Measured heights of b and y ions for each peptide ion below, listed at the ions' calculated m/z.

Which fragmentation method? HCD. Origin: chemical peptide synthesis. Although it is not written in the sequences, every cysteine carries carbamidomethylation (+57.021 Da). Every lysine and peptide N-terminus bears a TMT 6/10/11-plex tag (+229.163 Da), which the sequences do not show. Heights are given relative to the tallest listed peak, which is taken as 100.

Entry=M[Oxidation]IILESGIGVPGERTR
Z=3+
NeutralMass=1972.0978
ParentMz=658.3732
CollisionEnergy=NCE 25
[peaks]
    (715.3846, 100) = y6
    (564.8096, 78) = y11^2+
    (358.1959, 61) = y6^2+
    (989.5539, 39) = b7
    (845.5004, 37) = b5
    (216.6375, 35) = y3^2+
    (1159.6594, 26) = b9
    (871.4744, 21) = y8
    (603.3737, 18) = b3
    (742.4150, 16) = y14^2+
    (798.9570, 14) = y15^2+
    (175.1190, 13) = y1
    (436.2408, 12) = y8^2+
    (377.2056, 11) = b1
    (900.0004, 11) = b15^2+
    (407.7301, 10) = y7^2+
    (1258.7278, 9) = b10
    (490.2897, 7) = b2
    (814.4530, 6) = y7
    (932.5324, 6) = b6
    (521.2936, 5) = y10^2+
    (276.1666, 4) = y2
END

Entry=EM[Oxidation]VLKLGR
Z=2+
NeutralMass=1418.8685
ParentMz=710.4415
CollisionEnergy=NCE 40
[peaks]
    (359.2128, 100) = b1
    (175.1190, 62) = y1
    (914.6348, 36) = y6
    (815.5665, 33) = y5
    (345.2245, 21) = y3
    (702.4824, 21) = y4
    (232.1404, 18) = y2
    (457.8211, 12) = y6^2+
    (506.2482, 9) = b2
    (408.2869, 4) = y5^2+
    (538.3329, 4) = b5^2+
    (605.3166, 4) = b3
    (718.4007, 4) = b4
    (531.3387, 3) = y7^2+
    (623.3857, 3) = b7^2+
END

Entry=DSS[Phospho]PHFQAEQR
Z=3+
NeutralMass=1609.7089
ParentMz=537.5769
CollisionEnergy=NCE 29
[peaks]
    (506.7516, 100) = y8^2+
    (778.3842, 55) = y6
    (303.1775, 25) = y2
    (631.3158, 25) = y5
    (458.2252, 24) = y7^2+
    (417.1732, 20) = b5^2+
    (503.2572, 18) = y4
    (175.1190, 12) = y1
    (654.7766, 7) = b9^2+
    (432.2292, 6) = b2
    (554.7368, 6) = b7^2+
    (490.7075, 4) = b6^2+
    (590.2508, 4) = y9^2+
    (599.2275, 4) = b3
    (915.4431, 4) = y7
    (389.6957, 3) = y6^2+
END